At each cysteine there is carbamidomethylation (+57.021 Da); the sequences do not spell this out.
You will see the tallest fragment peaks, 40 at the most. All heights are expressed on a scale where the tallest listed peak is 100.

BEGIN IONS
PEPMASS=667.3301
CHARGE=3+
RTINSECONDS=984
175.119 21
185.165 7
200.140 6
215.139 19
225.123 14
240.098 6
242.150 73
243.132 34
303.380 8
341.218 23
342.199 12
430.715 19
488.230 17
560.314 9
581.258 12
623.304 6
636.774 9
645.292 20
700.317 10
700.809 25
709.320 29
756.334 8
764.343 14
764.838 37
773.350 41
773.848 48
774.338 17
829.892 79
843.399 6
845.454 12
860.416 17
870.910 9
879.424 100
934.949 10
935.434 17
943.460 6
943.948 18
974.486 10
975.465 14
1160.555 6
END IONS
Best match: IQVLQQQADDAEERAER selected as M+1
Est. probability: 90%
Other contenders: nothing close
Mods: none | Formula: C81H135N27O32 | Calculated mass: 1997.9766 Da | Cleavages seen: 10 of 16 | Measured neutral mass: 1998.968 Da (M+1 peak)
Peak annotations:
mz,ion
175.119,y1
225.123,b2-NH3
242.150,b2
341.218,b3
430.715,y7^2
488.230,y8^2
581.258,y10^2
636.774,y11-NH3^2
645.292,y11^2
700.317,y12-H2O^2
700.809,y12-NH3^2
709.320,y12^2
764.343,y13-H2O^2
764.838,y13-NH3^2
773.350,y13^2
773.848,y13^2 13C
829.892,y14^2
843.399,y7-NH3
860.416,y7
870.910,y15-NH3^2
879.424,y15^2
934.949,y16-NH3^2
943.460,y16^2

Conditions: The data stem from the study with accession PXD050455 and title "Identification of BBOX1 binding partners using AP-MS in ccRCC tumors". Biological source: Homo sapiens. Sample details: material: cell-derived xenograft tumor; extract: HA-agarose immunoprecipitate, tryptic digest. enzyme=trypsin. The instrument was Q Exactive HF, and the fragmentation method was HCD.